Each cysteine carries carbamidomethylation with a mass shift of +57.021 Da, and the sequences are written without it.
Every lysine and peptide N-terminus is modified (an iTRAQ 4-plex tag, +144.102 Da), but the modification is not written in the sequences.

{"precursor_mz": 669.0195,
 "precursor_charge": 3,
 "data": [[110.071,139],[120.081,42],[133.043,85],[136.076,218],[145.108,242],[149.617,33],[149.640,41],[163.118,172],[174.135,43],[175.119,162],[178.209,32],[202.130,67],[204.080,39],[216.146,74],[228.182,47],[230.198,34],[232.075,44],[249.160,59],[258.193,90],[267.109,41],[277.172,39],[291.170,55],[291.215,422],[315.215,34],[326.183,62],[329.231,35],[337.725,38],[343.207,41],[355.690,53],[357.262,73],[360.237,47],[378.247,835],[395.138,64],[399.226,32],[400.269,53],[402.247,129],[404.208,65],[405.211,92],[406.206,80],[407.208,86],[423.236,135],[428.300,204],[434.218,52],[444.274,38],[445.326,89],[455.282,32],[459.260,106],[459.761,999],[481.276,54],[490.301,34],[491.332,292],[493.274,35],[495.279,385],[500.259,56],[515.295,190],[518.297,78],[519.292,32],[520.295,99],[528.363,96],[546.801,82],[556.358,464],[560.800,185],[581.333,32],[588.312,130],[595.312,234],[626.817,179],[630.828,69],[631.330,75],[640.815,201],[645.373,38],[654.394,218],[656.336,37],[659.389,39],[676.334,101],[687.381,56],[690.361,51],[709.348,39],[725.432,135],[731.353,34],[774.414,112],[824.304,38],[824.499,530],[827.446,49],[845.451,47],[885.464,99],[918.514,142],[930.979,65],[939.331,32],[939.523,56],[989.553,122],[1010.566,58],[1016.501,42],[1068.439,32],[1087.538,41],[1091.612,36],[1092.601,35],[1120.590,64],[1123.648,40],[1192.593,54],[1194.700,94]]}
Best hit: GLSKEDAMCAYISK - very strong
Mods: only the fixed ones | Formula: C78[13C]9H145N20[15N]3O26S2 | Share of listed intensity explained: 49% | Bond coverage: 12 of 13 | From protein: Acyl-CoA-binding domain-containing protein 7 (Acbd7, Q9D258) | Neutral mass: 2004.037 Da | Order not shown by the fragments: E5-D6
Peak assignments: 133.043 -> imm C(cam); 136.076 -> imm Y; 145.108 -> whole tag; 174.135 -> a1; 202.130 -> b1; 204.080 -> CA-CO internal; 232.075 -> CA internal; 291.215 -> y1; 315.215 -> b2; 337.725 -> b4(2+); 360.237 -> y2-H2O; 378.247 -> y2; 395.138 -> CAY internal; 402.247 -> b3; 459.761 -> b6(2+); 491.332 -> y3; 495.279 -> b7(2+); 560.800 -> b8(2+); 588.312 -> KEDA internal; 640.815 -> b9(2+); 654.394 -> y4; 676.334 -> b10(2+); 725.432 -> y5; 885.464 -> y6; 918.514 -> b6; 989.553 -> b7; 1016.501 -> y7; 1087.538 -> y8; 1092.601 -> a8; 1120.590 -> b8

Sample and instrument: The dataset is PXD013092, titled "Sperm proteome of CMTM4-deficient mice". Sample source (organism): Mus musculus. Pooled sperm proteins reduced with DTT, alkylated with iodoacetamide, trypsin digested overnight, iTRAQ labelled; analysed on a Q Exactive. Experimental condition: material: sperm; itraq mix: Cmtm4 knockout and wild type. The enzyme used for digestion was trypsin. Spectra from Q Exactive.